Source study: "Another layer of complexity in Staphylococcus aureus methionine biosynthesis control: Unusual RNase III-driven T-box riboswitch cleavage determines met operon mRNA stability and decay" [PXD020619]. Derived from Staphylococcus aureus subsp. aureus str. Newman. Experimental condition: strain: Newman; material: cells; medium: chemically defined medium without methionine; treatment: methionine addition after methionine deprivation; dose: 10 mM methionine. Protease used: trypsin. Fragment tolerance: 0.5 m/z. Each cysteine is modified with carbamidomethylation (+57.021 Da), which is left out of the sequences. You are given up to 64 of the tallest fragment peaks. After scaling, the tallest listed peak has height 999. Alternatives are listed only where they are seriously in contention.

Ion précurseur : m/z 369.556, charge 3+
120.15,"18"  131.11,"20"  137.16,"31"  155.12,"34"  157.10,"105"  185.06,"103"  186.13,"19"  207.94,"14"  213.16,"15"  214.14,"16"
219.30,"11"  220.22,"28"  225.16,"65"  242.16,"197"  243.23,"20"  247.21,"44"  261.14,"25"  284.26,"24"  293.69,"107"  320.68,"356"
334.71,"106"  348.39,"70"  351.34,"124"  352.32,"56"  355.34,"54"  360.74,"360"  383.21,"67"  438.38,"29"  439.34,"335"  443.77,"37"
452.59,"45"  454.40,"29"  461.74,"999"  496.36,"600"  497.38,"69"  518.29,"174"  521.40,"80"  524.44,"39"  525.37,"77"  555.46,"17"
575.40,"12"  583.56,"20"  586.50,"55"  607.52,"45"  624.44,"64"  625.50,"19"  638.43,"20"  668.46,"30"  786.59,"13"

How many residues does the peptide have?
A total of 10 residues.

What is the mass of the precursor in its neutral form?
Result 1105.646 Da; calc: (m/z − 1.00728) × 3.

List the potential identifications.
AIK[Label:13C(6)15N(2)]EAFANVK[Label:13C(6)15N(2)] - very high

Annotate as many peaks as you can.
137.16 is y1-H2O; 155.12 is y1; 157.10 is a2; 185.06 is b2; 220.22 is y4²⁺; 261.14 is b5²⁺; 293.69 is y5²⁺; 334.71 is b6²⁺; 351.34 is y3-NH3; 439.34 is y4; 461.74 is y8²⁺; 518.29 is y9²⁺; 521.40 is b5; 586.50 is y5; 668.46 is b6